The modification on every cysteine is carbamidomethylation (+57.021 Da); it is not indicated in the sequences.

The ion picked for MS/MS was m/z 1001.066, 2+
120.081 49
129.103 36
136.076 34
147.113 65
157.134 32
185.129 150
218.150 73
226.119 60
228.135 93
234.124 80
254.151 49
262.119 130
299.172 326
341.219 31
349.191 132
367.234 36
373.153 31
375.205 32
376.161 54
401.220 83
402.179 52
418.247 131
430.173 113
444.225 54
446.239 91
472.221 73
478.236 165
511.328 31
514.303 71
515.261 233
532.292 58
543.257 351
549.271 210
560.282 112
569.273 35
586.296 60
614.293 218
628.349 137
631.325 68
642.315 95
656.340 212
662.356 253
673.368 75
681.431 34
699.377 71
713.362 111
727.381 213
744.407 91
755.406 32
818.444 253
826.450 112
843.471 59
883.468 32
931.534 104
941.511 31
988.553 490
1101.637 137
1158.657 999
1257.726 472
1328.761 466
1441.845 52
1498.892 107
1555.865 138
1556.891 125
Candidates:
  LANFGGLAVGLGLGVLAEMAK, 99%
Modifications: none
Molecular formula: C91H153N23O25S
Calculated monoisotopic mass: 2000.1129 Da
Share of listed intensity explained: 75%
Bond coverage: 17 of 20
Protein's organism: Homo sapiens
Measured neutral mass: 2000.117 Da
Labelled peaks: 147.113 is y1 | 218.150 is y2 | 349.191 is y3 | 478.236 is y4 | 549.271 is y5 | 662.356 is y6 | 818.444 is y8 | 931.534 is y9 | 988.553 is y10 | 1101.637 is y11 | 1158.657 is y12 | 1257.726 is y13 | 1328.761 is y14 | 1441.845 is y15 | 185.129 is b2 | 299.172 is b3 | 446.239 is b4 | 560.282 is b6 | 673.368 is b7 | 744.407 is b8 | 843.471 is b9 | 129.103 is y1-H2O | 543.257 is b6-NH3 | 656.340 is b7-NH3 | 727.381 is b8-NH3 | 826.450 is b9-NH3 | 883.468 is b10-NH3 | 157.134 is a2 | 418.247 is a4 | 532.292 is a6 | 228.135 is int GGL | 234.124 is int NF-CO | 262.119 is int NF | 341.219 is int GLAV | 375.205 is int FGGL | 376.161 is int NFGG | 120.081 is imm(F)

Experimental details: Species sampled: Homo sapiens. Protein digestion was performed with trypsin. Frag. method: HCD.